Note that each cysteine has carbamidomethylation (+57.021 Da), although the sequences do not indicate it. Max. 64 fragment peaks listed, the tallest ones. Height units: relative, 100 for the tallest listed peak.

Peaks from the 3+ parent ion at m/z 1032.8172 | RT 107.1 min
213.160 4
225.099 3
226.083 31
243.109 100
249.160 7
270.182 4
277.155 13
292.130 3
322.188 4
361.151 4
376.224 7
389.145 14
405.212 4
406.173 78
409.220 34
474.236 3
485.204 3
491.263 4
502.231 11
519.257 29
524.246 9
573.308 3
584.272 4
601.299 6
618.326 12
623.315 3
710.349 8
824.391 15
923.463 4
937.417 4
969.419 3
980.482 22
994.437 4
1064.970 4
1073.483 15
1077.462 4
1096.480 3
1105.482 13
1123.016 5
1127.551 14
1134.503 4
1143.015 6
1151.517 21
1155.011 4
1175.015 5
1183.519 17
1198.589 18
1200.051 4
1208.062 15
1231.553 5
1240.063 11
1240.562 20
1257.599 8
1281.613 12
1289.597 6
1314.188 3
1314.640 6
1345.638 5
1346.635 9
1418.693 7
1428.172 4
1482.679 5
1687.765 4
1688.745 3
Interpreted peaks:
- 213.160: internal-LV
- 225.099: b2-H2O+
- 226.083: b2-NH3+
- 243.109: b2+
- 249.160: internal-YL-CO
- 270.182: internal-VLG
- 277.155: internal-YL
- 292.130: internal-QY
- 322.188: y2+
- 376.224: internal-YLV
- 389.145: b3-NH3+
- 405.212: internal-QYL
- 406.173: b3+
- 409.220: y3+
- 491.263: a4+
- 502.231: b4-NH3+
- 519.257: b4+
- 524.246: y4+
- 601.299: b5-NH3+
- 618.326: b5+
- 623.315: y5+
- 710.349: y6+
- 824.391: y7+
- 923.463: y8+
- 937.417: y17-CH4SO++
- 969.419: y17++
- 980.482: y9+
- 1105.482: y20++
- 1123.016: y21-CH4SO++
- 1127.551: y10+
- 1151.517: y22-CH4SO++
- 1155.011: y21++
- 1175.015: y22-NH3++
- 1183.519: y22++
- 1198.589: y11+
- 1208.062: y23-CH4SO++
- 1231.553: y23-NH3++
- 1240.063: y23++
- 1240.562: y23++ isotope
- 1257.599: y24-CH4SO++
- 1289.597: y24++
- 1418.693: y13-CH4SO+
- 1482.679: y13+
Putative IDs: {"NQYLVLGVGTNWN[-17.0265]GDHM[+15.9949]AFGVNSVDSFR": 0.65, "NQYLVLGVGTN[-17.0265]WNGDHM[+15.9949]AFGVNSVDSFR": 0.05}
Positional isomers that this scan does not fully resolve.

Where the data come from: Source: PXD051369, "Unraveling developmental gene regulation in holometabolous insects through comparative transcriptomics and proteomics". Species of origin: Bombyx mori. Sample details: material: whole animal; time: egg, freshly laid (white); stage: egg. Digestion was done with trypsin. Mass spectrometer Orbitrap Exploris 480, fragmentation HCD.